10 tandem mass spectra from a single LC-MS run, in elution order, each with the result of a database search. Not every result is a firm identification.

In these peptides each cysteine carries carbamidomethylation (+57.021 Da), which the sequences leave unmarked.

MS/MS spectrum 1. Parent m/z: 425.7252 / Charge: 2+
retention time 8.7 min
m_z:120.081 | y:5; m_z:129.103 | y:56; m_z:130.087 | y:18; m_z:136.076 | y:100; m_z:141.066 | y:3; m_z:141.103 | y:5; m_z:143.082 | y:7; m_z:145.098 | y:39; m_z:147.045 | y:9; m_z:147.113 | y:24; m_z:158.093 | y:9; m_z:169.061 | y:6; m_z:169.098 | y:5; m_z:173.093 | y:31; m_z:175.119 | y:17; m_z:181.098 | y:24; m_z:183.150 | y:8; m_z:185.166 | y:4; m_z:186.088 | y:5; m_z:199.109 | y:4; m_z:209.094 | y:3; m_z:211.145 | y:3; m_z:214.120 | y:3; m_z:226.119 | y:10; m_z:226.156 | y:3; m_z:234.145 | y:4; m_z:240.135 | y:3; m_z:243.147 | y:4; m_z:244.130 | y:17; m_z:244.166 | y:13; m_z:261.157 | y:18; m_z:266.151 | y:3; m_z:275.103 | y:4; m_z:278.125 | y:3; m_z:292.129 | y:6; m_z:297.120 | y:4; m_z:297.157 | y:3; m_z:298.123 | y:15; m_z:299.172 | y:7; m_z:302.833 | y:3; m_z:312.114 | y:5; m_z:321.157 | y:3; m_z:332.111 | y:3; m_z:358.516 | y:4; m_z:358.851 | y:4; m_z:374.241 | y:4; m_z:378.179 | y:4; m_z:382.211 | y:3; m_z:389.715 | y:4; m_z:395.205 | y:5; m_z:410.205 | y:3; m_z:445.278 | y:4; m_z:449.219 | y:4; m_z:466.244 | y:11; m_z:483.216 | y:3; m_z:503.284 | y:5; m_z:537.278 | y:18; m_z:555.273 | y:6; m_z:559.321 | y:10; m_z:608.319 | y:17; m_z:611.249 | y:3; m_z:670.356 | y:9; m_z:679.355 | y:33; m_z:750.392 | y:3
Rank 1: YQNALNK, very likely
Elemental formula: C37H59N11O12; Bonds covered: 5 of 6
What each peak is: 129.103 [y1-H2O] | 130.087 [y1-NH3] | 136.076 [immonium Y] | 147.113 [y1] | 243.147 [y2-H2O] | 244.130 [y2-NH3] | 261.157 [y2] | 275.103 [b2-NH3] | 292.129 [b2] | 299.172 [int(NAL)] | 374.241 [y3] | 378.179 [a3] | 445.278 [y4] | 559.321 [y5] | 670.356 [y6-NH3]

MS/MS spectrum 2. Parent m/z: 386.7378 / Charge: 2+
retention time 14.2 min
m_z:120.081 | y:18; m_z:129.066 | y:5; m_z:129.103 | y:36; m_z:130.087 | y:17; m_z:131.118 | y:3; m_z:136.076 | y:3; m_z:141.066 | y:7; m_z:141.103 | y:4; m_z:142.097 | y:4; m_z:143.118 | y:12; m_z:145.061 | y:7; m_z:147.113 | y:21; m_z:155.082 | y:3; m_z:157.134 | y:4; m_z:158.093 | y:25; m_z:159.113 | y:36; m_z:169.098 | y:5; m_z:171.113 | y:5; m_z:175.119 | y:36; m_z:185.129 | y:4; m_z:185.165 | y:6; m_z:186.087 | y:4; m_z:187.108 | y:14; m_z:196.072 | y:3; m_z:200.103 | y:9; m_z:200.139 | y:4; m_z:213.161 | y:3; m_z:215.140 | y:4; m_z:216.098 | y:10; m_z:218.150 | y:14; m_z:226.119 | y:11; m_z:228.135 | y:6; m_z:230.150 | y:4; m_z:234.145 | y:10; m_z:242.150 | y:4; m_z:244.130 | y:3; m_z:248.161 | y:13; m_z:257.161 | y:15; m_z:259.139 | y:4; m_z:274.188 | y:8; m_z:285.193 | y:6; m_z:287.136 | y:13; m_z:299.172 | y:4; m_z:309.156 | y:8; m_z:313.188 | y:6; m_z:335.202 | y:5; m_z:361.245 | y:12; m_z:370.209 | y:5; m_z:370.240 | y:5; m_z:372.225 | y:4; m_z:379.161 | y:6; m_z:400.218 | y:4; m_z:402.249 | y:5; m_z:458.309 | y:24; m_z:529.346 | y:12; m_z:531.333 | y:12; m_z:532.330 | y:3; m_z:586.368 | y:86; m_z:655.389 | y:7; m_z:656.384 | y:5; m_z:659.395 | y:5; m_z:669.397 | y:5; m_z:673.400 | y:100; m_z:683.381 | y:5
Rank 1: VSGAAIVR, very likely
Elemental formula: C33H61N11O10; Bonds covered: 6 of 7
What each peak is: 129.066 [int(GA)] | 145.061 [int(SG)] | 157.134 [int(AI-CO)] | 158.093 [y1-NH3] | 159.113 [a2] | 169.098 [b2-H2O] | 175.119 [y1] | 185.129 [int(AI)] | 185.165 [int(IV-CO)] | 187.108 [b2] | 200.103 [int(GAA)] | 213.161 [int(IV)] | 216.098 [int(SGA)] | 226.119 [b3-H2O] | 244.130 [b3] | 257.161 [y2-NH3] | 274.188 [y2] | 287.136 [int(SGAA)] | 313.188 [int(GAAI)] | 458.309 [y4] | 529.346 [y5] | 586.368 [y6] | 655.389 [y7-H2O] | 673.400 [y7]

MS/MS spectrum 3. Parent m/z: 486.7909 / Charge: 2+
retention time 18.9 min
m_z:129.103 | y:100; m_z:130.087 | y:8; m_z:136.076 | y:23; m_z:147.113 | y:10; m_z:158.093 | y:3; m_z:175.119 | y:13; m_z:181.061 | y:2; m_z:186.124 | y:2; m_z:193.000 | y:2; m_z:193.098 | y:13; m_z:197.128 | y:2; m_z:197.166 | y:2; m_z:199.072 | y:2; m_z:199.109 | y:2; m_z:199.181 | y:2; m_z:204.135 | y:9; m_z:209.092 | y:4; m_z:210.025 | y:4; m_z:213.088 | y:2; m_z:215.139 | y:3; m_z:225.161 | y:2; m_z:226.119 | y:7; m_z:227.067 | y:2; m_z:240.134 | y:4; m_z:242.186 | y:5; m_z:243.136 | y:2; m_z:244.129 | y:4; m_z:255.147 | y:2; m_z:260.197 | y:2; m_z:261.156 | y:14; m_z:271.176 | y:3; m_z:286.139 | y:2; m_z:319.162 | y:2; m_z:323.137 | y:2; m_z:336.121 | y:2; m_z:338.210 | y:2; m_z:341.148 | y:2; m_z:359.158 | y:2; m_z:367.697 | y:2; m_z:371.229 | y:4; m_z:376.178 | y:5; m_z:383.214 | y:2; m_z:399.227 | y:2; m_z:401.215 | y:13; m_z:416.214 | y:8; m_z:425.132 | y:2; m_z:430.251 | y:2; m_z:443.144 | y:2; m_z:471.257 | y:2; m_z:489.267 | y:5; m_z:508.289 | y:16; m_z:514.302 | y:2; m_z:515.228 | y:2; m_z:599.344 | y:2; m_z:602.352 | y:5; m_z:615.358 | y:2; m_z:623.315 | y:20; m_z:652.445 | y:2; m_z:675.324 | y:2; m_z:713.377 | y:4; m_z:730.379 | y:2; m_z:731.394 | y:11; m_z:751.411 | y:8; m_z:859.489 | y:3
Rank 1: EKLIDNIK, likely
What each peak is: 129.103 [y1-H2O] | 130.087 [y1-NH3] | 147.113 [y1] | 240.134 [b2-H2O] | 242.186 [y2-H2O] | 260.197 [y2] | 371.229 [b3] | 471.257 [y4-H2O] | 489.267 [y4] | 599.344 [b5] | 602.352 [y5] | 713.377 [b6]

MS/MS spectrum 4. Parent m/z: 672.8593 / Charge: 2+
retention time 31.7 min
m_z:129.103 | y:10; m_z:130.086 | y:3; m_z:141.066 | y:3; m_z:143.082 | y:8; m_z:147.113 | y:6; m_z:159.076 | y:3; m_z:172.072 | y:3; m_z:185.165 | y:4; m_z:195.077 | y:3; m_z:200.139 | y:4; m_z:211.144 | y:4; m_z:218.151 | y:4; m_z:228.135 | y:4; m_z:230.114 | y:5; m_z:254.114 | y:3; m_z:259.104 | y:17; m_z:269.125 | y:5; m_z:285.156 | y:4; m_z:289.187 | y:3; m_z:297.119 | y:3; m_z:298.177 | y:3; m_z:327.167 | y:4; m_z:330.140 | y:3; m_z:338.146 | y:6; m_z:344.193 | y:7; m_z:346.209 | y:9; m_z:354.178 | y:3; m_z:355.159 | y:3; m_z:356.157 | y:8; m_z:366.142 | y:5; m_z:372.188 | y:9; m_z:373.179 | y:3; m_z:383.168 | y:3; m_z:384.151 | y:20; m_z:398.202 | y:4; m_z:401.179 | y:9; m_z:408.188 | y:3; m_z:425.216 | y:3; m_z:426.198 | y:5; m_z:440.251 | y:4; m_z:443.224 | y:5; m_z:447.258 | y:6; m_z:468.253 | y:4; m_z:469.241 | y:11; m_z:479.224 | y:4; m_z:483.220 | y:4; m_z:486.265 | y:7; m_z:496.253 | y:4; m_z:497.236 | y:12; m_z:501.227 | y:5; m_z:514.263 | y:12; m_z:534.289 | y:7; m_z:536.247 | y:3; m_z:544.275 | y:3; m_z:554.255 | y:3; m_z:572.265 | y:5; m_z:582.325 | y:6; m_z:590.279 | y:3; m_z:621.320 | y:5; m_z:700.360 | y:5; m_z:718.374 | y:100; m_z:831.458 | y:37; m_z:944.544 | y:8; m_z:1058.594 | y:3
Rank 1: [Acetyl]-MLVAGIDVGSAAAK, long shot
What each peak is: 129.103 [y1-H2O] | 130.086 [y1-NH3] | 147.113 [y1] | 200.139 [y2-H2O] | 218.151 [y2] | 228.135 [int(VAG)] | 230.114 [int(SAA)] | 289.187 [y3] | 447.258 [y5] | 486.265 [y6-H2O] | 496.253 [b5-H2O] | 514.263 [b5] | 700.360 [y8-H2O] | 718.374 [y8] | 831.458 [y9] | 1058.594 [y12]

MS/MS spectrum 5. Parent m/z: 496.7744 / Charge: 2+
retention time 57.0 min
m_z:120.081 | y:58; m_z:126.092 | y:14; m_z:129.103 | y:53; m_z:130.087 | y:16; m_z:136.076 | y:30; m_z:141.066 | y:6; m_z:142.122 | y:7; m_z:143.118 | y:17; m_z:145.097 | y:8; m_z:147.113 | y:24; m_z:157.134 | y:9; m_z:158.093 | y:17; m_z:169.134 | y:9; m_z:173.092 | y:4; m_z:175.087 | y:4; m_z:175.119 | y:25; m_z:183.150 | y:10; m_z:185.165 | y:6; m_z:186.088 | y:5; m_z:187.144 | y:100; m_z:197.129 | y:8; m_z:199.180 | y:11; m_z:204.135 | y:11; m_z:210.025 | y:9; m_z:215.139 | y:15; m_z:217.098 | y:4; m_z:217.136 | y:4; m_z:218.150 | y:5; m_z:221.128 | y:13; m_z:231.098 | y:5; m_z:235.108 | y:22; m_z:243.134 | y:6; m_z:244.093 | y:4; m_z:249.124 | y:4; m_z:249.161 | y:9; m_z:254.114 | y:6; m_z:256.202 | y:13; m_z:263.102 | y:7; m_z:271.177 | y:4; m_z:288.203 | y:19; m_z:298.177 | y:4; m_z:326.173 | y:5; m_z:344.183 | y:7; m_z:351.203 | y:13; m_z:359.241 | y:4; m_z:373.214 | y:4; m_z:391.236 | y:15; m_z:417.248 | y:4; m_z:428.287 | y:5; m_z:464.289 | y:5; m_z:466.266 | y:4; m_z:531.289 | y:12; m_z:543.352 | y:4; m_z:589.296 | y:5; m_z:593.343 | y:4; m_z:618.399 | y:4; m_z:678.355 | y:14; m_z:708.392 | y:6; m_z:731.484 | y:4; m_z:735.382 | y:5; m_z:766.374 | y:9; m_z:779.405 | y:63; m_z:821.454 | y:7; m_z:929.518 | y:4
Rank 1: NATEIIFGK, likely
What each peak is: 120.081 [immonium F] | 129.103 [y1-H2O] | 130.087 [y1-NH3] | 147.113 [y1] | 158.093 [a2] | 186.088 [b2] | 204.135 [y2] | 351.203 [y3] | 464.289 [y4]

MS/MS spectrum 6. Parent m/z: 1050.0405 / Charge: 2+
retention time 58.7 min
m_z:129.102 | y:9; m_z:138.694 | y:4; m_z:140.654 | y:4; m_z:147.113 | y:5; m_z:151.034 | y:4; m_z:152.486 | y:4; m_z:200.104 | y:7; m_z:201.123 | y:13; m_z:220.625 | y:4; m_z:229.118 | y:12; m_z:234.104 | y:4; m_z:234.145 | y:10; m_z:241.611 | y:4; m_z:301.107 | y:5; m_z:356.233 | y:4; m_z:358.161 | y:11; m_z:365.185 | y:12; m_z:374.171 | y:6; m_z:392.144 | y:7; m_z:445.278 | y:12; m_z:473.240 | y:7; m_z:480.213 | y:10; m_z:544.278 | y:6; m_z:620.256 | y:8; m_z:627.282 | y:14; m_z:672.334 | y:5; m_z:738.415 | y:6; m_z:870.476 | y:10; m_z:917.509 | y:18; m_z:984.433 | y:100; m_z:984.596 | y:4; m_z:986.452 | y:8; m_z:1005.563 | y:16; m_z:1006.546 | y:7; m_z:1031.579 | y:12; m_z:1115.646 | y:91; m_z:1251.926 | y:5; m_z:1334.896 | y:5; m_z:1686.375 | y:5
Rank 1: unidentified

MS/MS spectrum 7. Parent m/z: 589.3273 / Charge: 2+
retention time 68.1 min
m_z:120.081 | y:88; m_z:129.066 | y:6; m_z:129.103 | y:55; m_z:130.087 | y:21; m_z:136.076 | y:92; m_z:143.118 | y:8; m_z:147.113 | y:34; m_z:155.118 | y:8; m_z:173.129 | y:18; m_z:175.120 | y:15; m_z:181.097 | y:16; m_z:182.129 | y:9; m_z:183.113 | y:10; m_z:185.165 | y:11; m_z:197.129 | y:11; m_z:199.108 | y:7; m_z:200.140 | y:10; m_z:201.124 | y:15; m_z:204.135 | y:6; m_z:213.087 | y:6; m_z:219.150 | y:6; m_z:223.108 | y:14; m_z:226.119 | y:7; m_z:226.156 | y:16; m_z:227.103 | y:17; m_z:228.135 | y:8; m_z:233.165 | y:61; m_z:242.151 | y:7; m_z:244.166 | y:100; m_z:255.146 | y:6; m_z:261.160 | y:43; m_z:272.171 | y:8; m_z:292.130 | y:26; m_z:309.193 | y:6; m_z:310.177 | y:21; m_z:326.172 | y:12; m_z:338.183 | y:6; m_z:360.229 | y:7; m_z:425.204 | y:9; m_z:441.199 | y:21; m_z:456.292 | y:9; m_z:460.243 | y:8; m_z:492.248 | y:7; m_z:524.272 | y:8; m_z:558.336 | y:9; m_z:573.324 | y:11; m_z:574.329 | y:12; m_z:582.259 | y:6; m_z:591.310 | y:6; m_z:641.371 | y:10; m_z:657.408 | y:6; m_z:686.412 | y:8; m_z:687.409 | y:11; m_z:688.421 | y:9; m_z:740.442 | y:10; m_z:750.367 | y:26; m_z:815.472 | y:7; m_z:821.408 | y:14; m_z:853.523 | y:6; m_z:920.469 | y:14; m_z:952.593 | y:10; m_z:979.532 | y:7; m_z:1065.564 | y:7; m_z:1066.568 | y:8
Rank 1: unassigned

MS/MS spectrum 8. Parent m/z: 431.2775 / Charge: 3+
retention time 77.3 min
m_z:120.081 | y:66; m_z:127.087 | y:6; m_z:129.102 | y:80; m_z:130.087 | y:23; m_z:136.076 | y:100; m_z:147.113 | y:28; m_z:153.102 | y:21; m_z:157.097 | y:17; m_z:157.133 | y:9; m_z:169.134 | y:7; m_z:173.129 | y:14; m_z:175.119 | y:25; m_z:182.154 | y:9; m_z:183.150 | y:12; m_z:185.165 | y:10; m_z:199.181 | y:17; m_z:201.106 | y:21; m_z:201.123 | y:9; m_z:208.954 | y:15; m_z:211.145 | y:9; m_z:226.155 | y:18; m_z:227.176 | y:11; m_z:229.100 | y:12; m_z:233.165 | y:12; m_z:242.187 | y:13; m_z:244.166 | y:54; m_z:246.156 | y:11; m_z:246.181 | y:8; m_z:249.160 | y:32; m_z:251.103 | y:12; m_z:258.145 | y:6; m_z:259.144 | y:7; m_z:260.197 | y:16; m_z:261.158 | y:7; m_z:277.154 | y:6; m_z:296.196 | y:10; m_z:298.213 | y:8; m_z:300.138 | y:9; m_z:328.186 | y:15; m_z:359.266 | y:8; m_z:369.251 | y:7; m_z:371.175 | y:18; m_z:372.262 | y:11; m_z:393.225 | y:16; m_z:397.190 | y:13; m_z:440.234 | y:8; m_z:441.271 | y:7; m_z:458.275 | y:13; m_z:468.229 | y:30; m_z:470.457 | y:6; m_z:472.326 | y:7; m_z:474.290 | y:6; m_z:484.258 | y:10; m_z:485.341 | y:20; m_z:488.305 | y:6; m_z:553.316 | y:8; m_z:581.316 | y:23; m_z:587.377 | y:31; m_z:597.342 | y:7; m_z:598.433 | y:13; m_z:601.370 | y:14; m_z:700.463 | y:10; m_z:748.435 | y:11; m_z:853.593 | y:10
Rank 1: IPPMAAIILKPK, near certain
Elemental formula: C62H110N14O13S; Bonds covered: 8 of 11
What each peak is: 129.102 [y1-H2O] | 130.087 [y1-NH3] | 147.113 [y1] | 183.150 [a2] | 211.145 [b2] | 226.155 [y2-H2O] | 244.166 [y2] | 372.262 [y3] | 485.341 [y4] | 553.316 [a6] | 581.316 [b6] | 598.433 [y5] | 853.593 [y8]

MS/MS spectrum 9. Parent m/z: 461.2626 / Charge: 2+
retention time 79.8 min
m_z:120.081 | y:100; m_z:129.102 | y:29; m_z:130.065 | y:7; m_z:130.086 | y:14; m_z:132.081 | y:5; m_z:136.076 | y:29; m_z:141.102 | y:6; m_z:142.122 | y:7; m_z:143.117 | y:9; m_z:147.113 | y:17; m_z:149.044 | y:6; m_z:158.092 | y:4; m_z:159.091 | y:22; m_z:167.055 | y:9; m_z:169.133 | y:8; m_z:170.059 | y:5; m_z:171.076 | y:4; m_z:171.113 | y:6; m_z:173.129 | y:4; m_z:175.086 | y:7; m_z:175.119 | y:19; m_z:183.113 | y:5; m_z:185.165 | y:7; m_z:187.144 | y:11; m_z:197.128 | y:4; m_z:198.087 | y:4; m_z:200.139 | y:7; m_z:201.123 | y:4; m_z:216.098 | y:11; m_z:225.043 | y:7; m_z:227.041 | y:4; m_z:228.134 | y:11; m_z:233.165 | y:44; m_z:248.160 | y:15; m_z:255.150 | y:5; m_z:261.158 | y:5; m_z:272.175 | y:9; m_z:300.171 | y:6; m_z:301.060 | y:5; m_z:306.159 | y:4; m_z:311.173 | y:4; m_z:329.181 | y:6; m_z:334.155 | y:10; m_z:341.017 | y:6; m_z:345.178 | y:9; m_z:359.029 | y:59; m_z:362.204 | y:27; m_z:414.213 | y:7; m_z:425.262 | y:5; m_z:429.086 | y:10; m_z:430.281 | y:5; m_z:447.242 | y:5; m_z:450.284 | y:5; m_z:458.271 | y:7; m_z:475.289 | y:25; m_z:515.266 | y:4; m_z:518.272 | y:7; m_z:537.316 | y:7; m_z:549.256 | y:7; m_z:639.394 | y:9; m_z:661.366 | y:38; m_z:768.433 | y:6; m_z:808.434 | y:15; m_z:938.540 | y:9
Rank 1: IFWLNTK, near certain
Elemental formula: C46H68N10O10; Bonds covered: 6 of 6
What each peak is: 120.081 [immonium F] | 129.102 [y1-H2O] | 130.086 [y1-NH3] | 147.113 [y1] | 159.091 [immonium W] | 198.087 [int(NT-H2O)] | 200.139 [int(LN-CO)] | 216.098 [int(NT)] | 228.134 [int(LN)] | 233.165 [a2] | 248.160 [y2] | 261.158 [b2] | 272.175 [int(WL-CO)] | 300.171 [int(WL)] | 306.159 [int(FW-CO)] | 311.173 [int(LNT-H2O)] | 329.181 [int(LNT)] | 334.155 [int(FW)] | 345.178 [y3-NH3] | 362.204 [y3] | 414.213 [int(WLN)] | 447.242 [b3] | 475.289 [y4] | 661.366 [y5] | 808.434 [y6]

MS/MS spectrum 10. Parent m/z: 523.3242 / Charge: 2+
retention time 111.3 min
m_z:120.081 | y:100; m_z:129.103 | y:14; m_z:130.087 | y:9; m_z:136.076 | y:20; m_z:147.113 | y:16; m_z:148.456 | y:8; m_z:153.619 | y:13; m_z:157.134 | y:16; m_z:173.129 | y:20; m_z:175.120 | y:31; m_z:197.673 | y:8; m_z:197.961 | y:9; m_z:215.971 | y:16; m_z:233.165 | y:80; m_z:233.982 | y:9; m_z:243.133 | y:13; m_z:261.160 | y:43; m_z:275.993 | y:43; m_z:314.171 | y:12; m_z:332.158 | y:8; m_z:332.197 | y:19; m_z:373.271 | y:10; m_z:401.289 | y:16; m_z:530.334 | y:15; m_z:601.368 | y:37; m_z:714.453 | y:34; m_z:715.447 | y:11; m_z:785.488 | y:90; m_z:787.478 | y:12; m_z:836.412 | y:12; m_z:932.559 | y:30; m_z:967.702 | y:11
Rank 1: IFALAELLR, near certain
Elemental formula: C50H84N12O12; Bonds covered: 7 of 8
What each peak is: 120.081 [immonium F] | 175.120 [y1] | 233.165 [a2] | 243.133 [int(EL)] | 261.160 [b2] | 314.171 [int(LAE)] | 332.197 [b3] | 401.289 [y3] | 530.334 [y4] | 601.368 [y5] | 714.453 [y6] | 785.488 [y7] | 932.559 [y8]

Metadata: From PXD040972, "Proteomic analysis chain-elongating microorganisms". Cell pellets lysed by bead beating in TEAB/NaDOC/B-PER, TCA precipitation, reduction, alkylation, trypsin digestion, HLB SPE; nanoLC C18 (EASY-nLC 1200) with Q Exactive Plus Orbitrap, DDA top 10, label-free quantification. Conditions of this sample: organism: Clostridium kluyveri-dominated enrichment culture; material: cell pellet; medium: mineral medium. Protein cleavage by trypsin. Fragment ions were generated by HCD.